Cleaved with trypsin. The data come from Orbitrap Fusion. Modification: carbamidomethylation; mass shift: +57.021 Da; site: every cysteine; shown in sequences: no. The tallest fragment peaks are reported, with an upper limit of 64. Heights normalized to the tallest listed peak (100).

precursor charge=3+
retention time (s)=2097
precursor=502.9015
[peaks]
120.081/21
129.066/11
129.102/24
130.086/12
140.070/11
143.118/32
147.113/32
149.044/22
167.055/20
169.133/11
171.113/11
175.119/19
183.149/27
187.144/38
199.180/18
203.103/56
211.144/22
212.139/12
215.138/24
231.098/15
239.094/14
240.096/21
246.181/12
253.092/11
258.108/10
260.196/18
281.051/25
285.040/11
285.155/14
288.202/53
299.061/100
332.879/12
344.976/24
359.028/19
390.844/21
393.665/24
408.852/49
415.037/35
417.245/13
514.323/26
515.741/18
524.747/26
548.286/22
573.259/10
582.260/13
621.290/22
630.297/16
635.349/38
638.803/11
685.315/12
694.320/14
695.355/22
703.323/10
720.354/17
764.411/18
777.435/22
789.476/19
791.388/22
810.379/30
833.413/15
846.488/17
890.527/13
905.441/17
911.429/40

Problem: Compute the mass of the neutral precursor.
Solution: The m/z less the proton mass (1.00728), all multiplied by 3, is 1505.683 Da.

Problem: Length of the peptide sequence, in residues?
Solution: Peptide length = 12 residues.

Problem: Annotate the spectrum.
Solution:
175.12: y1 +R
288.20: y2 +I
417.25: y3 +E
548.29: y4 +M
695.36: y5 +F
810.38: y6 +D
911.43: y7 +T
524.75: y8 2+ +H
582.26: y9 2+ +D
638.80: y10 2+ +L
703.32: y11 2+ +E
231.10: b2 +TE
515.74: y8-H2O 2+
573.26: y9-H2O 2+
694.32: y11-H2O 2+
203.10: a2
120.08: imm F

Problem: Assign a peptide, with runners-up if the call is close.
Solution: TELDHTDFMEIR 0.99

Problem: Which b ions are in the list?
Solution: b2.